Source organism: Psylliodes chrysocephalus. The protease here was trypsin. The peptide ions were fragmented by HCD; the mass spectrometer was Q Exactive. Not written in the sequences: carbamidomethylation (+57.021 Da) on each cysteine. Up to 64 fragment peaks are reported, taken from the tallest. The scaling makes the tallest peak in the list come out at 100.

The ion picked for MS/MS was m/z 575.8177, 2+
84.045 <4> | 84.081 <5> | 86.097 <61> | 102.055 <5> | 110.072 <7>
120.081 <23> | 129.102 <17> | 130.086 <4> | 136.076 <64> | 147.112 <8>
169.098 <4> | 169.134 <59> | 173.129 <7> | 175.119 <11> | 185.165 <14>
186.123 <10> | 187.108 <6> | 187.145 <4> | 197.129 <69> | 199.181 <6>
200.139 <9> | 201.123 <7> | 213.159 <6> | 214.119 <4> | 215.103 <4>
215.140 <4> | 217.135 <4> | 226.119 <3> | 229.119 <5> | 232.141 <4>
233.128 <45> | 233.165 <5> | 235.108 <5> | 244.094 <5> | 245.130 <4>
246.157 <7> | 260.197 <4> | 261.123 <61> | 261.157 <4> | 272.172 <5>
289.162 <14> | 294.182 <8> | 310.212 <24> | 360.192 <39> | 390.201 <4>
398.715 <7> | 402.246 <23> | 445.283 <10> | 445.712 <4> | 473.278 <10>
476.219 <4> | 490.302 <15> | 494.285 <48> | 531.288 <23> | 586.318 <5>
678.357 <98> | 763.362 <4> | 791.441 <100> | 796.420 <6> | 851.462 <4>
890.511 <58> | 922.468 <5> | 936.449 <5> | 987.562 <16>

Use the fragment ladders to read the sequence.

Charge 2+ and m/z 575.8177 put the neutral mass of the precursor at 1149.621 Da.

We read the y series from the C-terminus, starting from water plus a proton (19.018):
y1 175.119: +156.101 = R
y2 232.141: +57.022 = G
y3 289.162: +57.021 = G
y4 402.246: +113.084 = L/I
y5 531.288: +129.042 = E
y6 678.357: +147.069 = F
y7 791.441: +113.084 = L/I
y8 890.511: +99.070 = V
y9 987.562: +97.051 = P
From the last y ion to the whole peptide (MH+): 163.07 = Y

From a start of one proton (1.007), the b ions read from the N-terminal end:
b2 261.123: +260.116 = tentatively L/I + M(+15.99), or P + Y, order unknown
b3 360.192: +99.069 = V
b4 473.278: +113.086 = L/I

Assigned peptide YPVIFEIGGR, theoretical mass 1149.618 Da. The masses do not tell L from I, so that choice is not read from the ladders.

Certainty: very strong, 99%
Fragment matches:
- y1, 175.119
- y2, 232.141
- y3, 289.162
- y4, 402.246
- y5, 531.288
- y6, 678.357
- y7, 791.441
- y8, 890.511
- y9, 987.562
- y9 2+, 494.285
- b2, 261.123
- b3, 360.192
- b4, 473.278
- a2, 233.128
- a4, 445.283
- int. PV-CO, 169.134
- int. VI-CO, 185.165
- int. PV, 197.129
- int. VI, 213.159
- int. PVI, 310.212
- int. IFE, 390.201
- imm E-H2O, 84.045
- imm L/I, 86.097
- imm E, 102.055
- imm F, 120.081
- imm Y, 136.076